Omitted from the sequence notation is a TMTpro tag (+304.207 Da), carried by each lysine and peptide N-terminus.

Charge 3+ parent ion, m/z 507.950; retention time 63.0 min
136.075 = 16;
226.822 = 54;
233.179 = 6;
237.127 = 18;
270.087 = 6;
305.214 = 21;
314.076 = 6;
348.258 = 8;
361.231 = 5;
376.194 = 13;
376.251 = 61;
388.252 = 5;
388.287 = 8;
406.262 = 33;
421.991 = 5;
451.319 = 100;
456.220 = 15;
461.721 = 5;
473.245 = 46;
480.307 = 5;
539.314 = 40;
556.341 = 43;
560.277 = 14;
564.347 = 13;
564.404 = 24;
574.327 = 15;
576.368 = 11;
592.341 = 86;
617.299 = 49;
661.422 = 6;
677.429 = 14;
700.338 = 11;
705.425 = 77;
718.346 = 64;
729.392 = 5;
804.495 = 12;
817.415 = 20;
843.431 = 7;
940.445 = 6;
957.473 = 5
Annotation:
ion	m/z
y(5)++	237.127
tag ion	305.214
y(4)	376.194
b(1)	406.262
y(5)-NH3	456.220
y(5)	473.245
y(6)	560.277
a(2)	564.347
b(2)-H2O	574.327
b(2)	592.341
y(7)	617.299
a(3)	677.429
y(8)-H2O	700.338
b(3)	705.425
y(8)	718.346
b(4)	804.495
y(9)	817.415
Peptide call: TWLVTGSPGGSR, secure, 99%
Formula: C61[13C]7H109N17[15N]2O20; Bonds covered: 8 of 11; Observed mass: 1520.828 Da; Residues whose order the peaks leave open: G9-R12

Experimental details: Digestion enzyme: trypsin. Instrument = Orbitrap Fusion Lumos.